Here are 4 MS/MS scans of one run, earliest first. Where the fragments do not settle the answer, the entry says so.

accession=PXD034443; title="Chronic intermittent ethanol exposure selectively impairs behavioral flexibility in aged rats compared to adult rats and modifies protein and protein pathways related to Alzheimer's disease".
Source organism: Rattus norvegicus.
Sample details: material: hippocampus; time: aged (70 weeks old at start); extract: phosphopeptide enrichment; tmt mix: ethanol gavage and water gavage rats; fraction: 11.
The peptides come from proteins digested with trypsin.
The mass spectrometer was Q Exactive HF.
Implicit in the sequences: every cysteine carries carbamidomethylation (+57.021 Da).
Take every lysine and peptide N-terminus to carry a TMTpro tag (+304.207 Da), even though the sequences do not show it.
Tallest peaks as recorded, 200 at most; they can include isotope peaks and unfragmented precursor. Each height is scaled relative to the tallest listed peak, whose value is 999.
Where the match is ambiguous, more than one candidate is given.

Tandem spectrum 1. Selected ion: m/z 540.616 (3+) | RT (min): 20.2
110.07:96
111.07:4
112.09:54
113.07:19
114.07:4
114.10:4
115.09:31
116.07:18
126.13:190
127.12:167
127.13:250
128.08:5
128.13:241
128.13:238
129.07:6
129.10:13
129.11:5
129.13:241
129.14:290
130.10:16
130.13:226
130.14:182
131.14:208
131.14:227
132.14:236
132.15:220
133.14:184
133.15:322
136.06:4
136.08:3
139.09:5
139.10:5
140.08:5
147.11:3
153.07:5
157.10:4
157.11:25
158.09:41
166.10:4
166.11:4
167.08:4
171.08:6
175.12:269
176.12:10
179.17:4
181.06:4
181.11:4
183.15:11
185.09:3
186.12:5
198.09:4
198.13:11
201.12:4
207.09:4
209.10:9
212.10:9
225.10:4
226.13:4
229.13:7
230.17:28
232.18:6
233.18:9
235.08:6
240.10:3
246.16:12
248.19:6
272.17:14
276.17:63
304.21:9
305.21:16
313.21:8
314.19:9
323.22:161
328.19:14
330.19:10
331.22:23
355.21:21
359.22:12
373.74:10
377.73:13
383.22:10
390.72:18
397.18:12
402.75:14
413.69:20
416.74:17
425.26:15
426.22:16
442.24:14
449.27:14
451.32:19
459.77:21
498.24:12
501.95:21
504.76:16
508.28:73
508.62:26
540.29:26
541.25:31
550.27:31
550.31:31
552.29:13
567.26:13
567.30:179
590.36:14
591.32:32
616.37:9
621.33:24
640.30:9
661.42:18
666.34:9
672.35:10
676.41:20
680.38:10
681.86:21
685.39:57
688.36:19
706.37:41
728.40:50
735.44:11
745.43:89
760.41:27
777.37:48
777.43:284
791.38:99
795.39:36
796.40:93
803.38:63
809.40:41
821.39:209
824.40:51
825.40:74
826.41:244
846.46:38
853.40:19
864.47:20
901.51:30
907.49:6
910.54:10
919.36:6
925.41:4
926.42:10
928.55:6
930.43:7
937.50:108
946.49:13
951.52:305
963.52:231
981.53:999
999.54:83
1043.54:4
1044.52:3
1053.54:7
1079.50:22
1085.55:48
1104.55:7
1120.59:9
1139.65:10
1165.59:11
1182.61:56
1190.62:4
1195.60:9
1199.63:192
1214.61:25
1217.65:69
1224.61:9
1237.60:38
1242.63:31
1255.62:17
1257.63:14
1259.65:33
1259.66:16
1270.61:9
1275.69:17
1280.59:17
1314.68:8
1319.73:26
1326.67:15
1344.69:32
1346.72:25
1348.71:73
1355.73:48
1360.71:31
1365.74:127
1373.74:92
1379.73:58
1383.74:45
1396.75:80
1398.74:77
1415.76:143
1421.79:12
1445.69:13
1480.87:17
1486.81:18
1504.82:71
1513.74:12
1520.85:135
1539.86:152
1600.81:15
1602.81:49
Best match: QSRS[Phospho]PLPSHAR
Probability: 85%
Next best: something unlisted [15%]
Elemental formula: C59[13C]7H112N21[15N]2O22P | Theoretical neutral mass: 1618.8265 Da | Measured neutral mass: 1618.826 Da
Matched peaks: 110.07 (imm(H)), 111.07 (imm(H) 13C), 112.09 (imm(R-NH3)), 126.13 (tag reporter), 127.12 (tag reporter), 127.13 (tag reporter), 128.13 (tag reporter), 128.13 (tag reporter), 129.11 (imm(R)), 129.13 (tag reporter), 129.14 (tag reporter), 130.13 (tag reporter), 130.14 (tag reporter), 131.14 (tag reporter), 131.14 (tag reporter), 132.14 (tag reporter), 132.15 (tag reporter), 133.14 (tag reporter), 133.15 (tag reporter), 157.11 (y1-H2O), 158.09 (y1-NH3), 175.12 (y1), 176.12 (y1 13C), 229.13 (y2-NH3), 246.16 (y2), 305.21 (cleaved tag), 330.19 (b3-NH3^2), 383.22 (y3), 413.69 (b4-NH3^2), 550.27 (y5-NH3), 567.30 (y5), 676.41 (b3), 680.38 (y6), 745.43 (b4-H3PO4), 760.41 (y7-NH3), 777.43 (y7), 825.40 (b4-H2O), 846.46 (y8-H3PO4), 926.42 (y8-H2O), 1053.54 (b6), 1139.65 (b8-H3PO4)

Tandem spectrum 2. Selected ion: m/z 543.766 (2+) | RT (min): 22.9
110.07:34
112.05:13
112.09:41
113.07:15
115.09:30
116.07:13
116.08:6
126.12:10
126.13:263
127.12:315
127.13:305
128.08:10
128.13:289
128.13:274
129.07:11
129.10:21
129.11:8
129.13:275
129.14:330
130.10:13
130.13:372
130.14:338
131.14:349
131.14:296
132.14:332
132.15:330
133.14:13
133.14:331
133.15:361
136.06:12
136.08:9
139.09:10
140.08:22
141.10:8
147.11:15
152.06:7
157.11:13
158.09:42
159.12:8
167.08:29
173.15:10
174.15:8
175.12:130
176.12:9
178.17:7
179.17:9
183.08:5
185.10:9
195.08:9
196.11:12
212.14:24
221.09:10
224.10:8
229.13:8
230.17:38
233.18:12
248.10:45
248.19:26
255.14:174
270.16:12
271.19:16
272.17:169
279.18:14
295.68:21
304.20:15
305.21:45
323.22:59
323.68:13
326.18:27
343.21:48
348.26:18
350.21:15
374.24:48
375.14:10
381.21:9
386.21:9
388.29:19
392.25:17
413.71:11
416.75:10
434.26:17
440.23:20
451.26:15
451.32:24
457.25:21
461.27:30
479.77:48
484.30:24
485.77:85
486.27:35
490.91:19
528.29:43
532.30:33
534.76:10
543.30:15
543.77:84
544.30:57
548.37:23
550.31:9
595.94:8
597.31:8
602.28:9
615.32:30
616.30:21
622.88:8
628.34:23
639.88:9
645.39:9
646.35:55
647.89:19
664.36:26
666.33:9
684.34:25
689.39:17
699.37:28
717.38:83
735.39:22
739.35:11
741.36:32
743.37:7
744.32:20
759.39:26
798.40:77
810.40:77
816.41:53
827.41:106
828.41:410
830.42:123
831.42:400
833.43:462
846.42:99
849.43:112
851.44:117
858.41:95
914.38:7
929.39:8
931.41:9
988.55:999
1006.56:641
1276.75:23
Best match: S[Phospho]SANAPR
Probability: 60%
Next best: SS[Phospho]ANAPR [40%]
These differ only in where the modification sits.
Measured neutral mass: 1085.517 Da
Matched peaks, assuming the first: 112.09 (imm(R-NH3)), 126.12 (tag reporter), 126.13 (tag reporter), 127.12 (tag reporter), 127.13 (tag reporter), 128.13 (tag reporter), 128.13 (tag reporter), 129.11 (imm(R)), 129.13 (tag reporter), 129.14 (tag reporter), 130.13 (tag reporter), 130.14 (tag reporter), 131.14 (tag reporter), 131.14 (tag reporter), 132.14 (tag reporter), 132.15 (tag reporter), 133.14 (tag reporter), 133.14 (tag reporter), 133.15 (tag reporter), 157.11 (y1-H2O), 158.09 (y1-NH3), 175.12 (y1), 176.12 (y1 13C), 229.13 (y4^2), 255.14 (y2-NH3), 272.17 (y2), 305.21 (cleaved tag), 326.18 (y3-NH3), 343.21 (y3), 440.23 (y4-NH3), 457.25 (y4), 461.27 (b2-H3PO4), 528.29 (y5), 532.30 (b3-H3PO4), 534.76 (parent-H2O^2), 543.77 (parent^2), 597.31 (y6-H2O), 602.28 (a3), 615.32 (y6), 646.35 (b4-H3PO4), 717.38 (b5-H3PO4), 744.32 (b4)

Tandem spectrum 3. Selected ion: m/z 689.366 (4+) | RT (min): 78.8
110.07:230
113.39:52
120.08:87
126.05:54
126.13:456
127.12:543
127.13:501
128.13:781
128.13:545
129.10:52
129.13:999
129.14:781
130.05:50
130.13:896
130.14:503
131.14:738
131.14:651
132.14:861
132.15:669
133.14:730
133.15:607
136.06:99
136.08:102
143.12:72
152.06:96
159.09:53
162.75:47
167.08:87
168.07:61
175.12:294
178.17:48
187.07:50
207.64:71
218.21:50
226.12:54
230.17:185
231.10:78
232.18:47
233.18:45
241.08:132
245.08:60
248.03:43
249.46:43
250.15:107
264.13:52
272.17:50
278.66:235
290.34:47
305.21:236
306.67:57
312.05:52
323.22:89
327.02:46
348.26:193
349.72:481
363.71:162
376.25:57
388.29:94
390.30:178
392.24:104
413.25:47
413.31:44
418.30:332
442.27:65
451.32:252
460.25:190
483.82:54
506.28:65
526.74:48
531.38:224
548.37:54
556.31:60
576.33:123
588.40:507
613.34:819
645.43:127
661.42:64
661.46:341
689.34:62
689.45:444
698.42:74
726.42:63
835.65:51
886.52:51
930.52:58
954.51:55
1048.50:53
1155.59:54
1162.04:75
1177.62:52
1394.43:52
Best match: HGGGIVADLSQQS[Phospho]LKDGVER
Probability: 55%
Next best: HGGGIVADLS[Phospho]QQSLKDGVER [30%]
These differ only in where the modification sits.
Measured neutral mass: 2753.435 Da
Matched peaks, assuming the first: 110.07 (imm(H)), 126.13 (tag reporter), 127.12 (tag reporter), 127.13 (tag reporter), 128.13 (tag reporter), 128.13 (tag reporter), 129.13 (tag reporter), 129.14 (tag reporter), 130.13 (tag reporter), 130.14 (tag reporter), 131.14 (tag reporter), 131.14 (tag reporter), 132.14 (tag reporter), 132.15 (tag reporter), 133.14 (tag reporter), 133.15 (tag reporter), 175.12 (y1), 250.15 (b2^2), 278.66 (b3^2), 305.21 (cleaved tag), 363.71 (b5^2), 413.25 (b6^2), 442.27 (b1), 460.25 (y4), 506.28 (b8^2), 556.31 (b3), 613.34 (b4), 661.42 (internal LKD), 698.42 (a5), 726.42 (b5)

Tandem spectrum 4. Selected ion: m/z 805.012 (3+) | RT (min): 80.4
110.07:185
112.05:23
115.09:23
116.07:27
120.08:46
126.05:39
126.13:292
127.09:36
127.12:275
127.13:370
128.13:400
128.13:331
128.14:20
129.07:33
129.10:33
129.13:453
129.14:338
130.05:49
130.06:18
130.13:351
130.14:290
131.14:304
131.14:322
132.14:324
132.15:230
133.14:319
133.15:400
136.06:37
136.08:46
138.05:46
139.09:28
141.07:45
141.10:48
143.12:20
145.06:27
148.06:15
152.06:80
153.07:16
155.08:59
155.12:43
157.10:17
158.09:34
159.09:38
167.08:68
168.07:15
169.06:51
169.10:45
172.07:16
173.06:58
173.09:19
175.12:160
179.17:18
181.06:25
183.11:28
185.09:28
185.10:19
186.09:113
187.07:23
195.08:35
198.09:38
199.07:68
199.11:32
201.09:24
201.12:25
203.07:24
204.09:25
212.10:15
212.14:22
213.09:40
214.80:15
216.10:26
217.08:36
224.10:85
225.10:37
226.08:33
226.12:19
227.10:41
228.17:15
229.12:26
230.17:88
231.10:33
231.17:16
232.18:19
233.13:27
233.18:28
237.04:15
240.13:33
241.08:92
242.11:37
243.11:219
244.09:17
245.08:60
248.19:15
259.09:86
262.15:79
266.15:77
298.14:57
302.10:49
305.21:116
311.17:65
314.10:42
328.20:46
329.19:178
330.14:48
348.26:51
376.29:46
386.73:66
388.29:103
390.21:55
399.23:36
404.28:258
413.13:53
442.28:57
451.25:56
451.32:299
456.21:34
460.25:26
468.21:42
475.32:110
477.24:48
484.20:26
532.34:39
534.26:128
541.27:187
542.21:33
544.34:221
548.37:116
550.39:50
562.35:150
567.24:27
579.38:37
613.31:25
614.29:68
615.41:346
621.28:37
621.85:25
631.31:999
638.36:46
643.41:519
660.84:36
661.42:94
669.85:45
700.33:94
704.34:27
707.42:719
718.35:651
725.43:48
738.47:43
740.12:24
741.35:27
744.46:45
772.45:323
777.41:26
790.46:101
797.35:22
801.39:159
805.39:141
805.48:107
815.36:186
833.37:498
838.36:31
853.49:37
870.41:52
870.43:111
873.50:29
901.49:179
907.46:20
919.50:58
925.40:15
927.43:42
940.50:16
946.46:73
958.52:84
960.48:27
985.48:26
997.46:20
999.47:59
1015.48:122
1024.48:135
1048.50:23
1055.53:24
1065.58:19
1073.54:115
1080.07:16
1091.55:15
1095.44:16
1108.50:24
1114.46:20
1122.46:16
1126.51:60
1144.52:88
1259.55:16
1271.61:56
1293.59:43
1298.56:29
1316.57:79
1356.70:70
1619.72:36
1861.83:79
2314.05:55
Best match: VAS[Phospho]VEEGDES[Phospho]LDSPGSQSR
Probability: 99%
Next best: n/a
Elemental formula: C85[13C]7H152N24[15N]2O45P2 | Theoretical neutral mass: 2412.0056 Da | Measured neutral mass: 2412.014 Da
Matched peaks: 126.13 (tag reporter), 127.09 (internal PG-CO), 127.12 (tag reporter), 127.13 (tag reporter), 128.13 (tag reporter), 128.13 (tag reporter), 128.14 (tag reporter), 129.13 (tag reporter), 129.14 (tag reporter), 130.13 (tag reporter), 130.14 (tag reporter), 131.14 (tag reporter), 131.14 (tag reporter), 132.14 (tag reporter), 132.15 (tag reporter), 133.14 (tag reporter), 133.15 (tag reporter), 145.06 (internal GS), 155.08 (internal PG), 157.10 (internal SP-CO), 158.09 (y1-NH3), 167.08 (internal SP-H2O), 169.06 (internal EG-H2O), 173.06 (internal GD), 175.12 (y1), 185.09 (internal SP), 187.07 (internal EG), 198.09 (internal SQ-H2O), 201.12 (internal VE-CO), 203.07 (internal DS), 216.10 (internal SQ), 217.08 (internal DE-CO), 224.10 (internal SPG-H2O), 229.12 (internal VE), 231.10 (internal EE-CO), 241.08 (internal EE-H2O), 242.11 (internal SPG), 245.08 (internal DE), 259.09 (internal EE), 262.15 (y2), 302.10 (internal EGD), 305.21 (cleaved tag), 376.29 (a1), 390.21 (y3), 404.28 (b1), 475.32 (b2), 477.24 (y4), 534.26 (y5), 544.34 (b3-H3PO4), 613.31 (y6-H2O), 614.29 (y6-NH3), 631.31 (y6), 643.41 (b4-H3PO4), 700.33 (y7-H2O), 718.35 (y7), 772.45 (b5-H3PO4), 815.36 (y8-H2O), 833.37 (y8), 870.43 (b5), 901.49 (b6-H3PO4), 946.46 (y9), 958.52 (b7-H3PO4), 999.47 (b6), 1015.48 (y10-H3PO4), 1073.54 (b8-H3PO4), 1095.44 (y10-H2O), 1144.52 (y11-H3PO4), 1259.55 (y12-H3PO4), 1316.57 (y13-H3PO4)